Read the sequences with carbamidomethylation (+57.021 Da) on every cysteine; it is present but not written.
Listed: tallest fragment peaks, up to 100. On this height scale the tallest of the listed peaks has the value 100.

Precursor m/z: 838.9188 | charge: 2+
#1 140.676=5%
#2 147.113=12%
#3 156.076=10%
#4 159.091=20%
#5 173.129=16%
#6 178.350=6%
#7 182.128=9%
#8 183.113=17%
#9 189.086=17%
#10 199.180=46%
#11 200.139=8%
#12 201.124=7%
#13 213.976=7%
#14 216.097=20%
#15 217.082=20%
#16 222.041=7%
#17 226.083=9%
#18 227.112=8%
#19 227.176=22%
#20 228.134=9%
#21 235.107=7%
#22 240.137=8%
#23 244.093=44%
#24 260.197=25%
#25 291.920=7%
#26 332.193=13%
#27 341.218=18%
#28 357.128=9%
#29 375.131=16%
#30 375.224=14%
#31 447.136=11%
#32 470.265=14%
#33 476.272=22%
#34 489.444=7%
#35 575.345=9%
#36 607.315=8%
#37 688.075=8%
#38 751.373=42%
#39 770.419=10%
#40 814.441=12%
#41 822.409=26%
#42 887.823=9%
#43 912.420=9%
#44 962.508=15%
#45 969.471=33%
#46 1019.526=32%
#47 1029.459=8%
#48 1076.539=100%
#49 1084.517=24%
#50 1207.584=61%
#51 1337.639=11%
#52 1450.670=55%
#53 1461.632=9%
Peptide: LINEMGGMQQVTDLK [99%]
Calculated mass: 1675.8273 Da; Error: -2.6 ppm; Intensity explained: 64%; From protein: Protein Jumonji (Jarid2, Q62315); Organism: Mus musculus; Measured neutral mass: 1675.823 Da; Order taken from the database: M8-Q10
Annotation: 147.113 = y1, 173.129 = int(VT-CO), 183.113 = int(VT-H2O), 189.086 = int(TD-CO), 199.180 = a2, 200.139 = int(IN-CO), 201.124 = int(VT), 216.097 = int(NE-CO), 217.082 = int(TD), 226.083 = int(NE-H2O), 227.176 = b2, 228.134 = int(IN), 244.093 = int(NE), 260.197 = y2, 341.218 = b3, 375.224 = y3, 470.265 = b4, 476.272 = y4, 575.345 = y5, 814.441 = y7-NH3, 962.508 = y8, 1019.526 = y9, 1076.539 = y10, 1207.584 = y11, 1450.670 = y13

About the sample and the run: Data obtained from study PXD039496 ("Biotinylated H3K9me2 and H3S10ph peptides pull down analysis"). The sample comes from Mus musculus. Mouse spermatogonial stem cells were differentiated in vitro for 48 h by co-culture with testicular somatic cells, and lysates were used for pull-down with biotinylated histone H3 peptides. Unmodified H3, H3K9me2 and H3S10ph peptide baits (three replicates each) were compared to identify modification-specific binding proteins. Sample conditions: strain: EGFP-SSC cell line; material: spermatogonial stem cell lysate; treatment: H3S10ph peptide bait; time: 48 h differentiation co-culture; extract: biotin-streptavidin peptide pull-down, on-bead digest. Cleavage enzyme: trypsin. Run on Orbitrap Fusion Lumos. These are deconvoluted peaks, so an ion of higher charge, the precursor included, can appear at its 1+ m/z.